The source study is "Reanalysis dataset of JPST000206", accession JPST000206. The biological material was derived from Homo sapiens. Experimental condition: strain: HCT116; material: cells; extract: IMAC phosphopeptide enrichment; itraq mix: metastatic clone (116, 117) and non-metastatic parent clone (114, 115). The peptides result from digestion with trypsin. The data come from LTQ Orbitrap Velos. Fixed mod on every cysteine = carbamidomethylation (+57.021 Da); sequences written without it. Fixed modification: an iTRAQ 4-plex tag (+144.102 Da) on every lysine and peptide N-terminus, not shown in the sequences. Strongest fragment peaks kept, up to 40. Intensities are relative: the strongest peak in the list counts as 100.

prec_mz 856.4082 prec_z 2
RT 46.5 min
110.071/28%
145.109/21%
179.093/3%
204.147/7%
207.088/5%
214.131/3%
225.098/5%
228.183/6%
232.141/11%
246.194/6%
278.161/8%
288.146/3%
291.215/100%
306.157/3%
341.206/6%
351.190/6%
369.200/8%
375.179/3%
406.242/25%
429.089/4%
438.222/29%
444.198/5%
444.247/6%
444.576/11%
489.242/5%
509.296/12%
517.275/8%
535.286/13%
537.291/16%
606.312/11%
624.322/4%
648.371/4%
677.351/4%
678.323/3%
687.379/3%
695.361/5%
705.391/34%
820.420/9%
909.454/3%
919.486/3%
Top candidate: SHS[+79.9663]VSAVDGLEDK - likely; else SHSVS[+79.9663]AVDGLEDK - long shot
Localization is not certain.
Protein match: Treslin (TICRR, Q7Z2Z1)
Assigned peaks (first sequence):
110.071/28% imm(H)
145.109/21% tag ion
179.093/3% none
204.147/7% a1
207.088/5% none
214.131/3% none
225.098/5% none
228.183/6% none
232.141/11% b1
246.194/6% none
278.161/8% none
288.146/3% none
291.215/100% y1
306.157/3% none
341.206/6% a2
351.190/6% b2-H2O
369.200/8% b2
375.179/3% none
406.242/25% y2
429.089/4% none
438.222/29% b3-H3PO4
444.198/5% none
444.247/6% none
444.576/11% none
489.242/5% none
509.296/12% none
517.275/8% y3-H2O
535.286/13% y3
537.291/16% b4-H3PO4
606.312/11% none
624.322/4% b5-H3PO4
648.371/4% y4
677.351/4% none
678.323/3% none
687.379/3% y5-H2O
695.361/5% b6-H3PO4
705.391/34% y5
820.420/9% y6
909.454/3% b8-H3PO4
919.486/3% y7